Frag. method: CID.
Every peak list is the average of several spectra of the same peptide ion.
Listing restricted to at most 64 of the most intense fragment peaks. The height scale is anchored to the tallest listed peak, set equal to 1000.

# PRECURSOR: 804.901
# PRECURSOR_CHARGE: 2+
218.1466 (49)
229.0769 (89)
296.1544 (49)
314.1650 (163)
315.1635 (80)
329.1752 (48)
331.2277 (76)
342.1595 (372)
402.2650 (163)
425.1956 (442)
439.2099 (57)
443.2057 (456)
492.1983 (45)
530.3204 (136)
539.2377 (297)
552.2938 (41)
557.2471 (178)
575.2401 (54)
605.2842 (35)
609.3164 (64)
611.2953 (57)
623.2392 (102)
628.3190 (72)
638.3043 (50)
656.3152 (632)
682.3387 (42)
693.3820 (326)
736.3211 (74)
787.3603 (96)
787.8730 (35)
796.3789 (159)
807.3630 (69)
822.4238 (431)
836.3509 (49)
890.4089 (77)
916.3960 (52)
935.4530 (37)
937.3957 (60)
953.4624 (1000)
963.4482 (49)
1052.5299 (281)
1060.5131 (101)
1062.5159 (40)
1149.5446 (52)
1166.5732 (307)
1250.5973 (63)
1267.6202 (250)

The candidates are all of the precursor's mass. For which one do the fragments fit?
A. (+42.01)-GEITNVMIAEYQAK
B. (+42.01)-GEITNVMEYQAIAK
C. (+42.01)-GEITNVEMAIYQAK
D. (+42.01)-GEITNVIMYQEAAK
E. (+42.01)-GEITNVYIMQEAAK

B. Matched b and y fragment ions: 13 for A, 17 for B, 12 for C, 10 for D and 10 for E.

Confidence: near certain
Fragment ions: 953.46: y8 | 656.32: b6 | 443.21: b4 | 425.20: b4-H2O | 822.42: y7 | 342.16: b3 | 693.38: y6 | 1166.57: y10 | 539.24: b5-H2O | 1052.53: y9 | 1267.62: y11 | 557.25: b5 | 314.17: a3 | 402.27: y4 | 796.38: p-NH3++ | 530.32: y5 | 787.36: b7 | 229.08: b2 | 315.16: int TNV | 331.23: y3 | 628.32: a6 | 1250.60: y11-NH3 | 916.40: b8 | 1149.54: y10-NH3 | 638.30: b6-H2O | 218.15: y2 | 329.18: int ITN | 492.20: int EYQA | 682.34: y12-NH3++ | 935.45: y8-H2O